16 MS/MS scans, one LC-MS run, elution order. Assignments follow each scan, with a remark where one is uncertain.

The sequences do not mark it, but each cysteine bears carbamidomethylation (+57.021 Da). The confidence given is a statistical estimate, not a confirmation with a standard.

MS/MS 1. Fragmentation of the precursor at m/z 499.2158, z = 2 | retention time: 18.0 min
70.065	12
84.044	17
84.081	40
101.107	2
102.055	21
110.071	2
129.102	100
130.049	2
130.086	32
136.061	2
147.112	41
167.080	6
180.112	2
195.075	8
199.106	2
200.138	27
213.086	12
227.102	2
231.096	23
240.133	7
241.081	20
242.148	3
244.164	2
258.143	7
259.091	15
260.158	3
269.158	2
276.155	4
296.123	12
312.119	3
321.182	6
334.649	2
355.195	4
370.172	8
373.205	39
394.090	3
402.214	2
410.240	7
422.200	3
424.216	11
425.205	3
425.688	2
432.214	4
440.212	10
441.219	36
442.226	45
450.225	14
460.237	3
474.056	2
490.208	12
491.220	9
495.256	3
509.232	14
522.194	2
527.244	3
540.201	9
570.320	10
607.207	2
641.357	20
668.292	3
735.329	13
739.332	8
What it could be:
* EEAKS(ph)PEK (confidence 0.99)
Mods: phosphorylation on S5 | Elemental formula: C38H65N10O19P | Bond coverage: 6 of 7 | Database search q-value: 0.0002
Ions assigned: 70.065 (immonium P); 84.044 (immonium E-H2O); 84.081 (immonium K-NH3); 101.107 (immonium K); 102.055 (a1); 129.102 (y1-H2O); 130.086 (y1-NH3); 147.112 (y1); 199.106 (int(PE-CO)); 200.138 (int(AK)); 227.102 (int(PE)); 231.096 (a2); 241.081 (b2-H2O); 258.143 (y2-H2O); 259.091 (b2); 276.155 (y2); 312.119 (b3-H2O); 321.182 (y6-H3PO4++); 334.649 (y5++); 355.195 (y3-H2O); 370.172 (y6++); 373.205 (y3); 425.688 (y7-H2O++); 440.212 (b4-H2O); 442.226 (y4-H3PO4); 450.225 (precursor-H3PO4++); 490.208 (precursor-H2O++); 522.194 (y4-H2O); 527.244 (b5-H3PO4); 540.201 (y4); 570.320 (y5-H3PO4); 607.207 (b5-H2O); 641.357 (y6-H3PO4); 668.292 (y5); 739.332 (y6)

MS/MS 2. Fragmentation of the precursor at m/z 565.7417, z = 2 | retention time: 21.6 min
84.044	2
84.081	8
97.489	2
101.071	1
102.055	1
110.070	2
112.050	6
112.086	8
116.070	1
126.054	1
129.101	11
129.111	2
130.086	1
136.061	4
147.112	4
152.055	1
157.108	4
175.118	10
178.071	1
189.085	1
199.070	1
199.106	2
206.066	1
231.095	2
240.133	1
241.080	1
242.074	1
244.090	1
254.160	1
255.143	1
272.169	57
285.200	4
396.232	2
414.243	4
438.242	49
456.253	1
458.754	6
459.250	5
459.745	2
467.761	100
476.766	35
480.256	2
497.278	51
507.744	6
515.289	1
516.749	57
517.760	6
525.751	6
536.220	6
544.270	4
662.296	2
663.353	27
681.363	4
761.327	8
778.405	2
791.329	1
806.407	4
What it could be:
* RKET(ph)PS(ph)PR (confidence 0.99)
Mods: phosphorylation on T4 and phosphorylation on S6 | Elemental formula: C40H73N15O19P2 | Bond coverage: 5 of 7 | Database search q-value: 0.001
Ions assigned: 84.044 (immonium E-H2O); 84.081 (immonium K-NH3); 102.055 (immonium E); 112.086 (immonium R-NH3); 129.111 (a1); 157.108 (y1-H2O); 175.118 (y1); 254.160 (y2-H2O); 255.143 (y2-NH3); 272.169 (y2); 285.200 (b2); 396.232 (b3-H2O); 414.243 (b3); 438.242 (y4-H3PO4); 497.278 (b4-H3PO4); 516.749 (precursor-H3PO4++); 536.220 (y4); 761.327 (b6-H3PO4)

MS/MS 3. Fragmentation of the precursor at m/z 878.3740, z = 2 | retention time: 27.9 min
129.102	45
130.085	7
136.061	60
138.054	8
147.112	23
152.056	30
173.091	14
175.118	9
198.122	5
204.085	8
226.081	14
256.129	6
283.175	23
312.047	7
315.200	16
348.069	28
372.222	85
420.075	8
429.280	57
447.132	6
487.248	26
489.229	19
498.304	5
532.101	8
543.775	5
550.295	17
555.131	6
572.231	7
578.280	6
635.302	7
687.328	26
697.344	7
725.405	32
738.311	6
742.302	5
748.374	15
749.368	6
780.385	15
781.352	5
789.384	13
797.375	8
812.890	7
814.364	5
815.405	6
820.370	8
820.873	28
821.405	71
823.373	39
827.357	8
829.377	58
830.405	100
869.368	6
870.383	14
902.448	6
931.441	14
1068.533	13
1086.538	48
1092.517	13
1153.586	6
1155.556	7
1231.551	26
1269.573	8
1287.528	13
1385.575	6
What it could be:
* ATTDNS(ph)PSSKAEDGPAK (confidence 0.99)
Mods: phosphorylation on S6 | Elemental formula: C67H111N20O33P | Bond coverage: 8 of 16 | Species: Rattus norvegicus
Ions assigned: 129.102 (y1-H2O); 130.085 (y1-NH3); 147.112 (y1); 173.091 (b2); 256.129 (b3-H2O); 315.200 (y3); 372.222 (y4); 487.248 (y5); 543.775 (y11++); 572.231 (b6-H3PO4); 578.280 (y12-H3PO4++); 635.302 (y13-H3PO4++); 687.328 (y7); 829.377 (precursor-H3PO4++); 869.368 (precursor-H2O++); 902.448 (y9); 1068.533 (y11-H2O); 1086.538 (y11); 1155.556 (y12-H3PO4)

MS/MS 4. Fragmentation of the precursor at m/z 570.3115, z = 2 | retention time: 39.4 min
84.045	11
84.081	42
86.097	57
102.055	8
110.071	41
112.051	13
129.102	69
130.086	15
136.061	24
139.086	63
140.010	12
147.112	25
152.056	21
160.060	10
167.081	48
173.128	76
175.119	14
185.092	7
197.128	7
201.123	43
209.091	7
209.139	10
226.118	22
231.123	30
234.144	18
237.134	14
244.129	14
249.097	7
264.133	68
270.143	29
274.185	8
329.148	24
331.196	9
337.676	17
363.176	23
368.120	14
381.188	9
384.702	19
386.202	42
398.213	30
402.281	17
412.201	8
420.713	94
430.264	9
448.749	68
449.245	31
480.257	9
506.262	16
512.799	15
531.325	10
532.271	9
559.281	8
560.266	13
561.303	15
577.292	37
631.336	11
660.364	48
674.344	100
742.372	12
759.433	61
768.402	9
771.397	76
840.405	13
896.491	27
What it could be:
* DKHVEEVRK (confidence 0.99)
Mods: none | Elemental formula: C48H82N16O16 | Bond coverage: 7 of 8 | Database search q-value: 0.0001
Ions assigned: 84.045 (immonium E-H2O); 84.081 (immonium K-NH3); 102.055 (immonium E); 110.071 (immonium H); 129.102 (y1-H2O); 130.086 (y1-NH3); 147.112 (y1); 226.118 (b2-H2O); 244.129 (b2); 363.176 (b3-H2O); 381.188 (b3); 402.281 (y3); 448.749 (y7++); 480.257 (b4); 512.799 (y8++); 531.325 (y4); 561.303 (precursor-H2O++); 660.364 (y5); 759.433 (y6); 896.491 (y7)

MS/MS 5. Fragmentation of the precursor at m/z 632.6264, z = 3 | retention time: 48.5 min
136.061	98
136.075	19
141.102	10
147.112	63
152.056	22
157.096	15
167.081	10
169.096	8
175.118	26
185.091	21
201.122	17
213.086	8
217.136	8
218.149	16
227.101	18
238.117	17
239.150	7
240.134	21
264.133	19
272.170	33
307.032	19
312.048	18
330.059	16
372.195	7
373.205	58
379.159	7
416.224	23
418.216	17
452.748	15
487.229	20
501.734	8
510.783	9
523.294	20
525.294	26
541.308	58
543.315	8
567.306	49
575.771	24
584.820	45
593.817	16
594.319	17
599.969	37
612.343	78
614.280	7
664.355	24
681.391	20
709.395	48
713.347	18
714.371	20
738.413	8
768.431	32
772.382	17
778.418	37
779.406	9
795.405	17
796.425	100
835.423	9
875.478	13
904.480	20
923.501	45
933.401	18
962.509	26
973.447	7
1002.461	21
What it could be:
* RLPSSPASPS(ph)PKGT(ph)PEK (confidence 0.90)
Mods: phosphorylation on S10 and phosphorylation on T14 | Elemental formula: C75H128N22O31P2 | Bond coverage: 5 of 16
Ions assigned: 147.112 (y1); 175.118 (b3-H2O++); 373.205 (y3); 501.734 (y9-H3PO4++); 523.294 (b5-H2O); 541.308 (b5); 599.969 (precursor-H3PO4+++); 709.395 (b7); 713.347 (b14-H3PO4++); 738.413 (y7-H3PO4); 768.431 (a8); 778.418 (b8-H2O); 779.406 (b8-NH3); 796.425 (b8); 962.509 (b10-H3PO4); 1002.461 (y9-H3PO4)

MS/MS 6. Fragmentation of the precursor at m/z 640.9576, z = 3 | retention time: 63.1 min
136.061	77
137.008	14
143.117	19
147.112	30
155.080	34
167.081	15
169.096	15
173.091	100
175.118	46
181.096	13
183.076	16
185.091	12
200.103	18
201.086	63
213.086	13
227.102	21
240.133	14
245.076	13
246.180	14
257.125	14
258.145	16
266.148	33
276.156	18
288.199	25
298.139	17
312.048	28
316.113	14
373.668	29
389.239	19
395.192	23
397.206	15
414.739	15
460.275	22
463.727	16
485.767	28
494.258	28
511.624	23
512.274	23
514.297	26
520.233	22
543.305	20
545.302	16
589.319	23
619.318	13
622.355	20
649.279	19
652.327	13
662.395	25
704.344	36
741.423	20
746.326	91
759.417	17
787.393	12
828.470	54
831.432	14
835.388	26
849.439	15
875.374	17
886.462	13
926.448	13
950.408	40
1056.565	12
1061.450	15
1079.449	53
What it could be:
* EKGTVS(ph)PPAVEPETEDR (confidence 0.95)
Mods: phosphorylation on S6 | Elemental formula: C77H126N21O34P | Bond coverage: 6 of 16 | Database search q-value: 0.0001
Ions assigned: 175.118 (y1); 240.133 (b2-H2O); 258.145 (b2); 266.148 (int(PPA)); 298.139 (b3-NH3); 373.668 (y6++); 397.206 (int(PAVE)); 494.258 (int(PPAVE)); 520.233 (y4); 649.279 (y5); 652.327 (b13-H3PO4++); 704.344 (y13-H3PO4++); 746.326 (y6); 849.439 (b9-H3PO4); 875.374 (y7)
Looks chimeric with: AEEDMDEALEK, 2+, precursor 640.27. Ions: 147.112 (y1); 201.086 (b2); 276.156 (y2); 389.239 (y3); 460.275 (y4); 589.319 (y5); 835.388 (y7); 950.408 (y8); 1079.449 (y9)

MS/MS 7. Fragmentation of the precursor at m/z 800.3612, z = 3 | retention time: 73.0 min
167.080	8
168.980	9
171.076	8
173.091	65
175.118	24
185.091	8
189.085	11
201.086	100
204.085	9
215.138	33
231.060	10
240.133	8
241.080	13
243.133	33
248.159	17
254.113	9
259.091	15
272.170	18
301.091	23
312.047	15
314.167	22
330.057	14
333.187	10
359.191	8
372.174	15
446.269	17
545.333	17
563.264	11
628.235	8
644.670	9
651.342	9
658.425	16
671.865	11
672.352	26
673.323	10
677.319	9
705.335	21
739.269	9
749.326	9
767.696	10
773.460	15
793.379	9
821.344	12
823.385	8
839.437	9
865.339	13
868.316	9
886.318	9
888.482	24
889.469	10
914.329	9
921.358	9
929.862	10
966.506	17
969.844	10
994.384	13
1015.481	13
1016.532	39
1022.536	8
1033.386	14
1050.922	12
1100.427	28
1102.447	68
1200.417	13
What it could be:
* TST(ph)PTGHGAS(ph)PTKQDDLVISAR (confidence 0.75)
* TST(ph)PT(ph)GHGASPTKQDDLVISAR (confidence 0.10)
* TS(ph)TPTGHGAS(ph)PTKQDDLVISAR (confidence 0.05)
Positional isomers that this scan does not fully resolve.
Species: Rattus norvegicus
Ions assigned, taking the likeliest candidate: 171.076 (b2-H2O); 175.118 (y1); 189.085 (b2); 333.187 (y3); 446.269 (y4); 545.333 (y5); 658.425 (y6); 671.865 (y12++); 677.319 (y19+++); 767.696 (precursor-H3PO4+++); 888.482 (y8); 966.506 (y19-H3PO4++); 1015.481 (y19++); 1016.532 (y9)

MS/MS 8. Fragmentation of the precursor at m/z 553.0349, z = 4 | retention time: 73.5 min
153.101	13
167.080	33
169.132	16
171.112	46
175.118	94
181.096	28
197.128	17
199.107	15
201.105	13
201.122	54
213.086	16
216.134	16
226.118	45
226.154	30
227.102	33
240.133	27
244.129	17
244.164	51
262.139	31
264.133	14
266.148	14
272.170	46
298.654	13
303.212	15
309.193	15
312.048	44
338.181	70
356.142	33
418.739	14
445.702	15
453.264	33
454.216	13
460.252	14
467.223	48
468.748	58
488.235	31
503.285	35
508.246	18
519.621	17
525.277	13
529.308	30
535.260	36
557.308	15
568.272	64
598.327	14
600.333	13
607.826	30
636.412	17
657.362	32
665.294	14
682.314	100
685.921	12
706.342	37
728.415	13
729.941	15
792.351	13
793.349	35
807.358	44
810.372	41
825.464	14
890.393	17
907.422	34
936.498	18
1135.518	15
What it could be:
* KKKPTS(ph)PVKPMPQNTEYR (confidence 0.80)
* KKKPT(ph)SPVKPMPQNTEYR (confidence 0.10)
Positional isomers that this scan does not fully resolve.
Species: Rattus norvegicus
Ions assigned, taking the likeliest candidate: 175.118 (y1); 338.181 (y2); 445.702 (y7-NH3++); 454.216 (y7++); 467.223 (y3); 568.272 (y4); 665.294 (y5-NH3); 682.314 (y5); 792.351 (y6-H2O); 793.349 (y6-NH3); 810.372 (y6); 890.393 (y7-NH3); 907.422 (y7); 1135.518 (y9)

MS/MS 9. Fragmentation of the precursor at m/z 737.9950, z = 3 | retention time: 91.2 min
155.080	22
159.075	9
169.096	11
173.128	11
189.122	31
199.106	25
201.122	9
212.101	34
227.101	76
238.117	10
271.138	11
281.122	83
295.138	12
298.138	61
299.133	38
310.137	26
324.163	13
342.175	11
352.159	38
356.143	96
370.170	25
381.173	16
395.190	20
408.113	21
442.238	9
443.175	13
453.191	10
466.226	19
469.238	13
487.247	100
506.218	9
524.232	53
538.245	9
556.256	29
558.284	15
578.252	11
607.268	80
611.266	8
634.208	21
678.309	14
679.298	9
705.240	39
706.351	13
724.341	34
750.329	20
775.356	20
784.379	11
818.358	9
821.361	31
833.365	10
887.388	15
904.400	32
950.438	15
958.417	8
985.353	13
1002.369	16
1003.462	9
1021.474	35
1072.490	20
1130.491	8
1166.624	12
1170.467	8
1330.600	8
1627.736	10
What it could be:
* LSPEEPAPEAPET(ph)PEAPGGSAV (confidence 0.90)
Mods: phosphorylation on T13 | Elemental formula: C92H143N22O39P | Bond coverage: 9 of 21 | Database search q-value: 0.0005 | Species: Rattus norvegicus
Ions assigned: 173.128 (a2); 189.122 (y2); 201.122 (b2); 212.101 (int(PGG)); 298.138 (int(EPA)); 299.133 (int(PGGS)); 356.143 (int(PEE)); 370.170 (int(PGGSA)); 395.190 (int(EPAP)); 408.113 (int(PET(ph))); 443.175 (int(SPEE)); 453.191 (int(PEEP)); 466.226 (int(PAPEA)); 469.238 (y6-H2O); 487.247 (y6); 524.232 (int(PEEPA)); 538.245 (b5-H2O); 556.256 (b5); 558.284 (y7); 634.208 (int(PET(ph)PE)); 705.240 (int(PEAPET(ph))); 724.341 (b7); 784.379 (y9); 950.438 (b9); 1003.462 (b10-H2O); 1021.474 (b10); 1330.600 (b13-H3PO4); 1627.736 (b16-H3PO4)

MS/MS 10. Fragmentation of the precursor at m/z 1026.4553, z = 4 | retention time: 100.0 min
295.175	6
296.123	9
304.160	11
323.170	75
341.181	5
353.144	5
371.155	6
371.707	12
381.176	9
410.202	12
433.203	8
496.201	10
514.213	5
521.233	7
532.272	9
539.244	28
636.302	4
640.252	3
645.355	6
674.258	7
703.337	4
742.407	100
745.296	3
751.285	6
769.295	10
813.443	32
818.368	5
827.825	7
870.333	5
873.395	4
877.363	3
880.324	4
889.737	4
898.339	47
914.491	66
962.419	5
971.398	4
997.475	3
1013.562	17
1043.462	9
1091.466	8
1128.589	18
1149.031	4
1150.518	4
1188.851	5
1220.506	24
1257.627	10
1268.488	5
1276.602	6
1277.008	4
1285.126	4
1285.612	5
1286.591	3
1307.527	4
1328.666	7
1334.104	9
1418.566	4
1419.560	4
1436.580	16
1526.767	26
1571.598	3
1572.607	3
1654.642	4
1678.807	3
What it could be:
* ESPPQPPADDGSEEPGSETSDAKST(ph)PTAEDVTAPLVEER (confidence 0.55)
* ESPPQPPADDGSEEPGSETSDAKS(ph)TPTAEDVTAPLVEER (confidence 0.35)
* ESPPQPPADDGSEEPGSETS(ph)DAKSTPTAEDVTAPLVEER (confidence 0.05)
Positional isomers that this scan does not fully resolve.
Species: Rattus norvegicus
Ions assigned, taking the likeliest candidate: 296.123 (b3-H2O); 304.160 (y2); 323.170 (int(PPQ)); 371.155 (int(EPGS)); 371.707 (y6++); 381.176 (int(PPAD)); 410.202 (int(SPPQ)); 433.203 (y3); 496.201 (int(PPADD)); 514.213 (int(PTAED)); 521.233 (b5-H2O); 532.272 (y4); 539.244 (b5); 636.302 (b6); 645.355 (y5); 742.407 (y6); 813.443 (y7); 889.737 (y25+++); 914.491 (y8); 997.475 (y18++); 1013.562 (y9); 1091.466 (b11); 1128.589 (y10); 1149.031 (y21++); 1188.851 (y34+++); 1257.627 (y11); 1285.126 (y25-H3PO4++); 1307.527 (b13); 1328.666 (y12); 1334.104 (y25++); 1418.566 (b14-H2O); 1419.560 (b14-NH3); 1436.580 (b14); 1526.767 (y14)

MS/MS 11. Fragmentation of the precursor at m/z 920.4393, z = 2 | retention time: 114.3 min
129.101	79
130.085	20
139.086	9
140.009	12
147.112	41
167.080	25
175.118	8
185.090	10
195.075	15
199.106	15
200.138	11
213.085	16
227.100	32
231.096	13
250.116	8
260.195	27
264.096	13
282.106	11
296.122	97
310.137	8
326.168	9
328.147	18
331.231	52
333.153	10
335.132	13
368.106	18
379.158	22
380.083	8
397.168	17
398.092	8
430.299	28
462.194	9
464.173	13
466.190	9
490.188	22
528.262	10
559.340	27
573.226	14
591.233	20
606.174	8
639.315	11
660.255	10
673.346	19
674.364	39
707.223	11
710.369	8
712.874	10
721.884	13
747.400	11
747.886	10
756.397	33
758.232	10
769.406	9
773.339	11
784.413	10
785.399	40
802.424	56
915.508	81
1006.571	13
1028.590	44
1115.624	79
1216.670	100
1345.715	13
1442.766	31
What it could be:
* ETS(ph)PETSLIQDEVALK (confidence 0.99)
Mods: phosphorylation on S3 | Elemental formula: C75H127N18O33P | Bond coverage: 14 of 15 | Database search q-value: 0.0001 | Species: Rattus norvegicus
Ions assigned: 129.101 (y1-H2O); 130.085 (y1-NH3); 147.112 (y1); 199.106 (int(PE-CO)); 213.085 (b2-H2O); 227.100 (int(PE)); 231.096 (b2); 260.195 (y2); 310.137 (int(PET-H2O)); 328.147 (int(PET)); 331.231 (y3); 380.083 (b3-H2O); 397.168 (b4-H3PO4); 398.092 (b3); 430.299 (y4); 528.262 (int(PETSL)); 559.340 (y5); 606.174 (b5-H2O); 674.364 (y6); 707.223 (b6-H2O); 712.874 (y13-H2O++); 721.884 (y13++); 756.397 (y14-H3PO4++); 784.413 (y7-H2O); 785.399 (y7-NH3); 802.424 (y7); 915.508 (y8); 1028.590 (y9); 1115.624 (y10); 1216.670 (y11); 1345.715 (y12); 1442.766 (y13)

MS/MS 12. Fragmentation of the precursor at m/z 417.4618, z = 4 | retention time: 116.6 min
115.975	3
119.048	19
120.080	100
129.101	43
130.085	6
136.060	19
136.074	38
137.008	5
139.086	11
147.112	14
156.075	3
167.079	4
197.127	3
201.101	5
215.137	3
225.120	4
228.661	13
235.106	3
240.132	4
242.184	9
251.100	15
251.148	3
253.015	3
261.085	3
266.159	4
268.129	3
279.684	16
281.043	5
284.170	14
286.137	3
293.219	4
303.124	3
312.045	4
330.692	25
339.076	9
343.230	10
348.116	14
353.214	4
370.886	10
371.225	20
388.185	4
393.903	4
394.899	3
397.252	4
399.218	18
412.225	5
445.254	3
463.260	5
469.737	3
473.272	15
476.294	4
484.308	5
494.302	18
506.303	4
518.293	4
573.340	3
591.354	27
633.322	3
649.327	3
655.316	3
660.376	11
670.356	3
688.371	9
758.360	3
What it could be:
* LKELFDYS(ph)PPLHK (confidence 0.99)
Mods: phosphorylation on S8 | Elemental formula: C76H116N17O23P | Bond coverage: 9 of 12 | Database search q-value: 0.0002
Ions assigned: 120.080 (immonium F); 129.101 (y1-H2O); 130.085 (y1-NH3); 136.074 (immonium Y); 147.112 (y1); 242.184 (b2); 251.148 (int(LH)); 266.159 (y2-H2O); 284.170 (y2); 330.692 (y6-H3PO4++); 343.230 (a3); 353.214 (b3-H2O); 371.225 (b3); 397.252 (y3); 412.225 (y7-H3PO4++); 445.254 (int(PPLH)); 469.737 (y8-H3PO4++); 476.294 (y4-H2O); 484.308 (b4); 494.302 (y4); 518.293 (int(KELF)); 591.354 (y5); 660.376 (y6-H3PO4); 758.360 (y6)

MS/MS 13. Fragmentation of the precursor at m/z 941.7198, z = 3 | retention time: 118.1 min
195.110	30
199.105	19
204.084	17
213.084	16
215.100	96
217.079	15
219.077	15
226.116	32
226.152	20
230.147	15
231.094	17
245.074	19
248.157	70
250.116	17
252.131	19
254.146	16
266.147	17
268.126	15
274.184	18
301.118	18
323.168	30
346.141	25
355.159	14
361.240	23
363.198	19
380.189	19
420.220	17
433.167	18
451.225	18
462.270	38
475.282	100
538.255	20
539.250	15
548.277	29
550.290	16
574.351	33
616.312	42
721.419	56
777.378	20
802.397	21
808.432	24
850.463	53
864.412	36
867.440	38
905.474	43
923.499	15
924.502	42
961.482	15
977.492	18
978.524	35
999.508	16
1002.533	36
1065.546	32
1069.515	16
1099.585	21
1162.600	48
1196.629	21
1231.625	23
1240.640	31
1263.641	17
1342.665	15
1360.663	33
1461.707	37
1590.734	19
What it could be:
* DVMSDETNNEETES(ph)PSQEFVNITK (confidence 0.99)
Mods: phosphorylation on S14 | Elemental formula: C112H176N29O52PS | Bond coverage: 12 of 23
Ions assigned: 213.084 (int(ET-H2O)); 215.100 (b2); 217.079 (int(DE-CO)); 219.077 (int(MS)); 230.147 (y2-H2O); 231.094 (int(ET)); 245.074 (int(DE)); 248.157 (y2); 346.141 (b3); 361.240 (y3); 433.167 (b4); 475.282 (y4); 574.351 (y5); 616.312 (y11-H3PO4++); 721.419 (y6); 850.463 (y7); 961.482 (y8-NH3); 978.524 (y8); 1065.546 (y9); 1162.600 (y10); 1231.625 (y11-H3PO4); 1360.663 (y12-H3PO4); 1461.707 (y13-H3PO4); 1590.734 (y14-H3PO4)

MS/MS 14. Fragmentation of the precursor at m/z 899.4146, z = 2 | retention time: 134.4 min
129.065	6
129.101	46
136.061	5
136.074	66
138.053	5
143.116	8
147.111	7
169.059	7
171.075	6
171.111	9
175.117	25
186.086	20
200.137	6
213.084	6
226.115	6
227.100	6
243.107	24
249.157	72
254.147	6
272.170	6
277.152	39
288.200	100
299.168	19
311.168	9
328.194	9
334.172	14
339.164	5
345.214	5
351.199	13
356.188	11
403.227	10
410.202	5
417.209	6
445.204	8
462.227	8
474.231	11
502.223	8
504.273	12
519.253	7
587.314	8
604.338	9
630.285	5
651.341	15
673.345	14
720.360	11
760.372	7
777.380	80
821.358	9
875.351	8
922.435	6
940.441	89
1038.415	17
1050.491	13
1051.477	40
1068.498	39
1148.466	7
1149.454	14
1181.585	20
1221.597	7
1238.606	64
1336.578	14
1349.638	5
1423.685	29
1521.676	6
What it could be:
* YLGQGLQYGS(ph)FTDLR (confidence 0.99)
Mods: phosphorylation on S10 | Elemental formula: C78H117N20O27P | Bond coverage: 11 of 14 | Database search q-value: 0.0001 | Species: Rattus norvegicus
Ions assigned: 136.074 (immonium Y); 143.116 (int(LG-CO)); 171.111 (int(LG)); 175.117 (y1); 186.086 (int(GQ)); 243.107 (int(GQG)); 249.157 (a2); 277.152 (b2); 288.200 (y2); 299.168 (int(LGQ)); 334.172 (b3); 356.188 (int(LGQG)); 403.227 (y3); 445.204 (b4-NH3); 462.227 (b4); 502.223 (b5-NH3); 504.273 (y4); 519.253 (b5); 651.341 (y5); 720.360 (y6-H3PO4); 777.380 (y7-H3PO4); 875.351 (y7); 940.441 (y8-H3PO4); 1038.415 (y8); 1068.498 (y9-H3PO4); 1148.466 (y9-H2O); 1149.454 (y9-NH3); 1181.585 (y10-H3PO4); 1238.606 (y11-H3PO4); 1336.578 (y11); 1423.685 (y13-H3PO4); 1521.676 (y13)

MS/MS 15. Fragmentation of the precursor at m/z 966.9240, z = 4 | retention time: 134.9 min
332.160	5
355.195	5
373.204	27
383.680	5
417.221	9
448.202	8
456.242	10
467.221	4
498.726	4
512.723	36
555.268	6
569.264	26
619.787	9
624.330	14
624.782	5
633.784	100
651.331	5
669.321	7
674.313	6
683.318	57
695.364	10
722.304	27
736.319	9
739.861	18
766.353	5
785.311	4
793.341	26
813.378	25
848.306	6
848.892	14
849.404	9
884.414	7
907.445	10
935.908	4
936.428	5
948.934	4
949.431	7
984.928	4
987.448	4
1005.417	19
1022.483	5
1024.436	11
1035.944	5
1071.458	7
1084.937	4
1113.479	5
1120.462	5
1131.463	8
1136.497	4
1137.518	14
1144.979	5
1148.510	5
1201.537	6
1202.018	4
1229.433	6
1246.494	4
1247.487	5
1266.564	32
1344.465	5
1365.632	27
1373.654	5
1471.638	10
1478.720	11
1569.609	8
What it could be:
* RPYPHDEELEVLM(ox)AAEAQAEPKDGS(ph)PDAPAT(ph)PEK (confidence 0.99)
Mods: oxidation on M13, phosphorylation on S25 and phosphorylation on T31 | Elemental formula: C159H248N42O64P2S | Bond coverage: 20 of 33 | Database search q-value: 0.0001 | Species: Rattus norvegicus
Ions assigned: 332.160 (int(LM(ox)A)); 355.195 (y3-H2O); 373.204 (y3); 383.680 (b6++); 417.221 (b3); 448.202 (b7++); 456.242 (y4-H3PO4); 512.723 (b8++); 569.264 (b9++); 624.330 (y6-H3PO4); 624.782 (b10-H2O++); 633.784 (b10++); 651.331 (b5); 674.313 (b11-H2O++); 683.318 (b11++); 695.364 (y7-H3PO4); 722.304 (y6); 736.319 (y14-H3PO4++); 739.861 (b12++); 766.353 (b6); 785.311 (y14++); 793.341 (y7); 813.378 (b13++); 848.892 (b14++); 884.414 (b15++); 907.445 (y9-H3PO4); 935.908 (y18-H3PO4++); 948.934 (b16++); 949.431 (b16++ M+1); 1005.417 (y9); 1024.436 (b8); 1035.944 (y20-H3PO4++); 1071.458 (y21-H3PO4++); 1084.937 (y20++); 1120.462 (y21++); 1131.463 (y11-H3PO4); 1137.518 (b9); 1144.979 (y22-H3PO4++); 1148.510 (b20++); 1229.433 (y11); 1246.494 (y12-H3PO4); 1247.487 (y12-H3PO4 M+1); 1266.564 (b10); 1344.465 (y12); 1365.632 (b11); 1471.638 (y14-H3PO4); 1478.720 (b12); 1569.609 (y14)

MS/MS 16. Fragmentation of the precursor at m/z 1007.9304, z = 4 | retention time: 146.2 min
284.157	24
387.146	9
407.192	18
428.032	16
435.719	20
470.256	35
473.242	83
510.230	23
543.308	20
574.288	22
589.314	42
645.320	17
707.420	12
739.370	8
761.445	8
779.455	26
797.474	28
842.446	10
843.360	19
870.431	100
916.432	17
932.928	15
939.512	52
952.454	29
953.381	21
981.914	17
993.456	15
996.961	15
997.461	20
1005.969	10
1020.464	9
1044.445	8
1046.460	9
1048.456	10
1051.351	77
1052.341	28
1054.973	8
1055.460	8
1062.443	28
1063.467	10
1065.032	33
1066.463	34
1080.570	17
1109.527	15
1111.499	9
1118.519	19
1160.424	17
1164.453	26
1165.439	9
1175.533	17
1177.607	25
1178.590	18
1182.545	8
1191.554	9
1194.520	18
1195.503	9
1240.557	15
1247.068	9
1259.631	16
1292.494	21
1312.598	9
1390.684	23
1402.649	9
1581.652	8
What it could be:
* VPSPGSS(ph)EDDLQEEEQLEQAIKEHLGQGSS(ph)QEMEK (confidence 0.20)
* VPSPGS(ph)SEDDLQEEEQLEQAIKEHLGQGSS(ph)QEMEK (confidence 0.15)
* VPS(ph)PGSSEDDLQEEEQLEQAIKEHLGQGSS(ph)QEMEK (confidence 0.15)
* VPSPGSS(ph)EDDLQEEEQLEQAIKEHLGQGS(ph)SQEMEK (confidence 0.15)
Positional isomers that this scan does not fully resolve.
Ions assigned, taking the likeliest candidate: 284.157 (b3); 387.146 (int(QEE)); 407.192 (y3); 953.381 (b10-H3PO4); 981.914 (y17-NH3++); 993.456 (y25+++); 1005.969 (y18-H3PO4++); 1046.460 (y18-NH3++); 1051.351 (b10); 1054.973 (y18++); 1062.443 (y10-H3PO4); 1066.463 (b11-H3PO4); 1111.499 (y19++); 1160.424 (y10); 1164.453 (b11); 1175.533 (y20++); 1194.520 (b12-H3PO4); 1292.494 (b12); 1312.598 (y12-H3PO4); 1581.652 (b15-H3PO4)

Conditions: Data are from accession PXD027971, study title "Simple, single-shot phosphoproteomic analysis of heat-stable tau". Species in the dataset: Macaca mulatta and Rattus norvegicus. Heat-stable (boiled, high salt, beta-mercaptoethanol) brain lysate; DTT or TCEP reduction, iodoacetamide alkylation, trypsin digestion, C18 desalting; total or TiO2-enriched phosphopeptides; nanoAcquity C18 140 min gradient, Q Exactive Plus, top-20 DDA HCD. Peptides were produced with trypsin as the protease.